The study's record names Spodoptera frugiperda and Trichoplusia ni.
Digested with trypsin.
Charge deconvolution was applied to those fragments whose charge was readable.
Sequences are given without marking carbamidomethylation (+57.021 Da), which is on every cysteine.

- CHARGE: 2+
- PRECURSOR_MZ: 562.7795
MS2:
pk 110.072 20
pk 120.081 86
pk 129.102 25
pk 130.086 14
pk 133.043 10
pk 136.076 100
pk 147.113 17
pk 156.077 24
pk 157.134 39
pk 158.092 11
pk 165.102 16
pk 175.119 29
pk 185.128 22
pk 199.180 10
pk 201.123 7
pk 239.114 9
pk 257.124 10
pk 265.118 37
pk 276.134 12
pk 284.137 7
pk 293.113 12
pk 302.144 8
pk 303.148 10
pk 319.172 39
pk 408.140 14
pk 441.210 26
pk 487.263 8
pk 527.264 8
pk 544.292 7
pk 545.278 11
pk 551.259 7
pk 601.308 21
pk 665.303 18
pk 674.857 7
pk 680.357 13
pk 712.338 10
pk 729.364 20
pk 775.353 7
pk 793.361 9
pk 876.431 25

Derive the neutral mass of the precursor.
1123.544 Da; that is (m/z − 1.00728) times 2.

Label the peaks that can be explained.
[(175.119, "y1 +R"), (551.259, "y4 +TQM(+15.99)"), (276.134, "y4++"), (665.303, "y5 +N"), (793.361, "y6 +Q"), (527.264, "y8++ +LF"), (185.128, "b2 +AL"), (158.092, "y1-NH3"), (487.263, "y4-CH4SO"), (601.308, "y5-CH4SO"), (729.364, "y6-CH4SO"), (775.353, "y6-H2O"), (876.431, "y7-CH4SO"), (157.134, "a2"), (120.081, "F immonium")]

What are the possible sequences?
ALFQNTQM(+15.99)R
Posterior probability: 99%

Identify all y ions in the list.
y1, y4, y5, y6 and y8.

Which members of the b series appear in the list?
b2.